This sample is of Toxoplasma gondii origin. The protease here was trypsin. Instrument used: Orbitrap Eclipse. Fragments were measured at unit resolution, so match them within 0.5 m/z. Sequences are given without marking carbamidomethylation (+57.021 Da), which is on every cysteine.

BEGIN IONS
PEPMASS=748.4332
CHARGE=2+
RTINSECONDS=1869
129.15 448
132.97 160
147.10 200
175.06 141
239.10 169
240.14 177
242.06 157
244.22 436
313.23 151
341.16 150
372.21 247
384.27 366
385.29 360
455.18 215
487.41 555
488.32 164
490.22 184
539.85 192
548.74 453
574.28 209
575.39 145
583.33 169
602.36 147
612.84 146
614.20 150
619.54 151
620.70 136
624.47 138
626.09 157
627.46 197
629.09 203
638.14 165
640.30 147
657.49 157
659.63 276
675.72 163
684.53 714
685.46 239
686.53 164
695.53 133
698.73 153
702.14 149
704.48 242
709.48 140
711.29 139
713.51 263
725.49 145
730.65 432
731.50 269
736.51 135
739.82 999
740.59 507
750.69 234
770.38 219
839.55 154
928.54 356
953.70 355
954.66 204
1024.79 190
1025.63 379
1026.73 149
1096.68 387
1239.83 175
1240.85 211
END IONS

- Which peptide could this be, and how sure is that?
  QQSGAAGGLVGVVKPK
Assignment confidence: confident, 99%

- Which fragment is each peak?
  147.10 y1
244.22 y2
372.21 y3
627.46 y6
839.55 y8
953.70 y10
1024.79 y11
548.74 y12^2+
1239.83 y14
684.53 y15^2+
770.38 b9
1025.63 b12
129.15 y1-H2O
709.48 y7-NH3
239.10 b2-H2O
240.14 b2-NH3
384.27 b4-NH3
455.18 b5-NH3
583.33 b7-NH3
640.30 b8-NH3
739.82 p-H2O^2+
954.66 y10 iso1
1026.73 b12 iso1

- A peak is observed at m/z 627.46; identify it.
  Peak m/z 627.46 -> y6: the last 6 residues (GVVKPK), charge 1+.